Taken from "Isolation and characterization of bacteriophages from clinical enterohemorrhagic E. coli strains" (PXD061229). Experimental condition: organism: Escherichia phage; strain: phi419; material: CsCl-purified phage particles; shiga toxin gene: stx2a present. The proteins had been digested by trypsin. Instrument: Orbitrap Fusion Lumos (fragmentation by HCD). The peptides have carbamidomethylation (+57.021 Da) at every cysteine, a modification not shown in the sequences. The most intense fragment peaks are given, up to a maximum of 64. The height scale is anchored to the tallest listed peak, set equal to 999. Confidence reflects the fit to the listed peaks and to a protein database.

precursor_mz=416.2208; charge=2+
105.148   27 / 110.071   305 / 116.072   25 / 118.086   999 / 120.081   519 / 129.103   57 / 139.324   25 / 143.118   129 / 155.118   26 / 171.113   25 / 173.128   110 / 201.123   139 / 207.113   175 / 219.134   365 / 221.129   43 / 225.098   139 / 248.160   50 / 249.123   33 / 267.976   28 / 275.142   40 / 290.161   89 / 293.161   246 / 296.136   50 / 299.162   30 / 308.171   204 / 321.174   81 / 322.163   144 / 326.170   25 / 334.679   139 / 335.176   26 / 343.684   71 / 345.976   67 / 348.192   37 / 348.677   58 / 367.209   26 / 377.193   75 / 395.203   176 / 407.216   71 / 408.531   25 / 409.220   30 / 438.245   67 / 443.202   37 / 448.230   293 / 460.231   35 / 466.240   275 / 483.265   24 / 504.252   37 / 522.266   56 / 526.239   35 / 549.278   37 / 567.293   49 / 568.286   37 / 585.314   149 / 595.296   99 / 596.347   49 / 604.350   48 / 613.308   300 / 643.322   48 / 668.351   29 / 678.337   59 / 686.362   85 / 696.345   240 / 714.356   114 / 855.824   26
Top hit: GLHSAFTV [firm]
Modified residues: none | Explained intensity: 75% | Backbone bonds with an ion: 6 of 7 | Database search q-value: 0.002 | Measured neutral mass: 830.427 Da | Termini: one end was not made by the enzyme | Order not shown by the fragments: G1-L2
Labelled peaks: {"imm H": 110.07, "y1": 118.09, "imm F": 120.08, "a2": 143.12, "b2": 171.11, "y2-H2O": 201.12, "y2": 219.13, "int. FT-CO": 221.13, "int. HS": 225.10, "int. FT": 249.12, "b3-H2O": 290.16, "int. HSA": 296.14, "b3": 308.17, "y6-H2O^2": 322.16, "y3-H2O": 348.19, "b7-H2O^2": 348.68, "a4": 367.21, "b4-H2O": 377.19, "b4": 395.20, "p-H2O^2": 407.22, "int. LHSA": 409.22, "a5": 438.25, "int. HSAF": 443.20, "b5-H2O": 448.23, "b5": 466.24, "a6": 585.31, "b6-H2O": 595.30, "b6": 613.31, "y6-H2O": 643.32, "a7": 686.36, "b7-H2O": 696.35, "b7": 714.36}